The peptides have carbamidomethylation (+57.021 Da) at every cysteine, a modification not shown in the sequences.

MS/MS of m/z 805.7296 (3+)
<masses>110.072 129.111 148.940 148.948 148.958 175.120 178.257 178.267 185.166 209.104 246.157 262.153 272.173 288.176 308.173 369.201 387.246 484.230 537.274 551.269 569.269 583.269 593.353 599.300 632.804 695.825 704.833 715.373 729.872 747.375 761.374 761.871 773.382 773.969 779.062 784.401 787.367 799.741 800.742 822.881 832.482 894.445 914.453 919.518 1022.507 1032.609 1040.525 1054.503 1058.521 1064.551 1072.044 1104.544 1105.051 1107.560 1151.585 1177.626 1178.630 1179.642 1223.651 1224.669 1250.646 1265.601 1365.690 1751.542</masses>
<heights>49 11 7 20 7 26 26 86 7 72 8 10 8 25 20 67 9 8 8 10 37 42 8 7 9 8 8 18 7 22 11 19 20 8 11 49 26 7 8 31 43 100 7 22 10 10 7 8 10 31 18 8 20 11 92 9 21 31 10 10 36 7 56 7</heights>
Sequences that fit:
- HAVAM[Oxidation]M[Oxidation]LQNHVSGLPVVDDHGR - 0.90
Mods: oxidation on M5 and oxidation on M6
Calculated monoisotopic mass: 2414.1583 Da
Cleavages seen: 10 of 21
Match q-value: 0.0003
Protein match: Hypothetical conserved protein (RHE_PF00490, Q2JYF6)
Precursor neutral mass: 2414.167 Da
Assignments: 110.07 is immonium H; 175.12 is y_1; 209.10 is b_2; 308.17 is b_3; 369.20 is y_3; 484.23 is y_4; 583.27 is b_10++; 632.80 is b_11++; 695.83 is b_13-H2O++; 704.83 is b_13++; 761.37 is b_14++; 761.87 is b_14++ isotope; 784.40 is prec-CH4SO+++; 894.45 is y_8; 1022.51 is y_19-CH4SO++; 1054.50 is y_19++; 1064.55 is y_10; 1151.59 is y_11; 1250.65 is y_12

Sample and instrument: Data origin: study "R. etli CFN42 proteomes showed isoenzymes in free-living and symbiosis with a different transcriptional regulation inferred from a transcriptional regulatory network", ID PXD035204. Sample source (organism): Rhizobium etli CFN 42. Conditions of this sample: strain: CFN42; material: bacteroids from root nodules; setting: symbiosis with Phaseolus vulgaris; time: 18 days post-inoculation. The peptides result from digestion with trypsin. How were the spectra acquired? On LTQ, using HCD.